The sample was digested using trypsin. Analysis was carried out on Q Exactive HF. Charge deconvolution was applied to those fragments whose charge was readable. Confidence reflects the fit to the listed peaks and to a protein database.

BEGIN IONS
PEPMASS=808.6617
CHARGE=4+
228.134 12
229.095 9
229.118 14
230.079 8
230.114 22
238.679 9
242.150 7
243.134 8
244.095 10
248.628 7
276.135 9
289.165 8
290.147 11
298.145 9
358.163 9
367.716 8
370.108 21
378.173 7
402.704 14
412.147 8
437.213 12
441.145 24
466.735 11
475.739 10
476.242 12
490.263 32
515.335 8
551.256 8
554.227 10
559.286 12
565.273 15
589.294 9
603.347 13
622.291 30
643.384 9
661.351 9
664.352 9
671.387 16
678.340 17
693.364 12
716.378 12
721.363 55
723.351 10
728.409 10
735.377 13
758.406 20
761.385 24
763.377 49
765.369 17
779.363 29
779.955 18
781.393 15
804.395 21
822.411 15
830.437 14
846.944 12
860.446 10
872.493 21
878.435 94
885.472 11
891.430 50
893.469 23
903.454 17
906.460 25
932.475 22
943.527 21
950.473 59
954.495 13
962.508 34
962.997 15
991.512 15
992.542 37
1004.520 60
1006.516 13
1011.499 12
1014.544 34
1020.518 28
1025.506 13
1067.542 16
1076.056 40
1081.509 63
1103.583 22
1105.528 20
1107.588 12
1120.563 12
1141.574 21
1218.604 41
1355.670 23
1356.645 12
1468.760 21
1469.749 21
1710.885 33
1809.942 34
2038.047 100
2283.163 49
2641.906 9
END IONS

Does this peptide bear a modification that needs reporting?
Affirmative: carbamidomethylation on C24.

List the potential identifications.
  VAGHAEGVTQMLNNVEILHDVIQC[Carbamidomethyl]ISVER (secure)

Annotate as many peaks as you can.
228.134 is b3+, 229.095 is int(NN), 229.118 is int(VE), 230.114 is int(TQ), 242.150 is int(IQ), 243.134 is int(EI), 402.704 is b9-H2O++, 437.213 is y7-H2O++, 466.735 is b10-H2O++, 475.739 is b10++, 490.263 is y4+, 565.273 is b6+, 603.347 is y5+, 622.291 is b7+, 678.340 is y11++, 693.364 is a8+, 721.363 is b8+, 761.385 is b15++, 763.377 is y6+, 822.411 is b9+, 846.944 is y14-H2O++, 891.430 is y7+, 950.473 is b10+, 962.508 is y16++, 1004.520 is y8+, 1067.542 is y18-NH3++, 1076.056 is y18++, 1081.509 is b11+, 1103.583 is y9+, 1141.574 is y19++, 1218.604 is y10+, 1355.670 is y11+, 1468.760 is y12+, 1710.885 is y14+, 1809.942 is y15+, 2038.047 is y17+

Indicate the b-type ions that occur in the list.
b3, b6, b7, b8, b9, b10, b11 and b15.

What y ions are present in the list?
y4, y5, y6, y7, y8, y9, y10, y11, y12, y14, y15, y16, y17, y18 and y19.